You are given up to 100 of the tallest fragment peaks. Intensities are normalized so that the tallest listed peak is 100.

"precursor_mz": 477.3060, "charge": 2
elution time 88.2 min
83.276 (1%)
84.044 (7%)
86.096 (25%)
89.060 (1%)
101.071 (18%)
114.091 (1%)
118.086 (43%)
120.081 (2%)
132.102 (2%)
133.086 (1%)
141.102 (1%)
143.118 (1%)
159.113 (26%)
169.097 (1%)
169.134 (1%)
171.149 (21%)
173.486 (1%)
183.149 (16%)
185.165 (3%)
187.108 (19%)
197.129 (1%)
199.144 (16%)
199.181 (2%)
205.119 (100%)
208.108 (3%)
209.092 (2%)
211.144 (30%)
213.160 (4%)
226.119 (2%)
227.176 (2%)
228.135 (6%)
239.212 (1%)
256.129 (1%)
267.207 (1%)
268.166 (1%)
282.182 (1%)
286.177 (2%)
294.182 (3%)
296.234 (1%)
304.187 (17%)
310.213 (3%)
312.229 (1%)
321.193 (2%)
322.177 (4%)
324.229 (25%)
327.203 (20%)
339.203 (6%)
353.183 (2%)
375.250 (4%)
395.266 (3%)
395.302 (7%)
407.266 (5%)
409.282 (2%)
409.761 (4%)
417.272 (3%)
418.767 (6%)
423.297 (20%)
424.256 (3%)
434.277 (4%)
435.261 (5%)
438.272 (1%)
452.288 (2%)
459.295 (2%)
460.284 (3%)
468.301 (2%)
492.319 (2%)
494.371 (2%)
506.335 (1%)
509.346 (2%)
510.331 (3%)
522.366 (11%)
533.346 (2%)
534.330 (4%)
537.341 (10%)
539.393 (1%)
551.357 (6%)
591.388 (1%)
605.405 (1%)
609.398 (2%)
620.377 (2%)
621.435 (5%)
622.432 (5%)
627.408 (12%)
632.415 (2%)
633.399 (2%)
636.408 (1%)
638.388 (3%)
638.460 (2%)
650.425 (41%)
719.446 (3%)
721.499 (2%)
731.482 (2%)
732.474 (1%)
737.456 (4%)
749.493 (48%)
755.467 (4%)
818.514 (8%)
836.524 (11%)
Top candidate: VVQPLLVSV (prob. 99%)
Modifications: none
Calculated mass: 952.5957 Da
Share of listed intensity explained: 78%
Backbone bonds with an ion: 7 of 8
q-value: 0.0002
Protein: T-complex protein 1 subunit delta (CCT4, P50991)
Species: Homo sapiens
Residues the ladder does not order: none
Labelled peaks: 205.12 y2, 749.49 b7, 118.09 y1, 650.43 b6, 211.14 PL internal, 324.23 PLL internal, 86.10 immonium L/I, 171.15 a2, 423.30 PLLV internal, 327.20 b3, 187.11 y2-H2O, 101.07 immonium Q, 304.19 y3, 183.15 PL-CO internal, 199.14 b2, 627.41 y6, 836.52 b8, 537.34 b5, 818.51 b8-H2O, 84.04 immonium Q-NH3, 339.20 QPL internal, 228.14 VQ internal, 622.43 a6, 755.47 y7, 213.16 LV internal, 737.46 y7-H2O, 417.27 y4, 185.17 LV-CO internal, 510.33 PLLVS internal, 424.26 b4, 633.40 b6-NH3, 632.42 b6-H2O, 452.29 QPLL internal, 226.12 QP internal, 721.50 a7, 286.18 y3-H2O, 509.35 a5, 227.18 LL internal, 468.30 prec-H2O²⁺, 609.40 y6-H2O, 199.18 LL-CO internal, 731.48 b7-H2O, 438.27 VQPL internal

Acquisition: Origin (species): Homo sapiens. Undigested sample; no protease applied. Fragmentation: HCD; instrument: Orbitrap Fusion.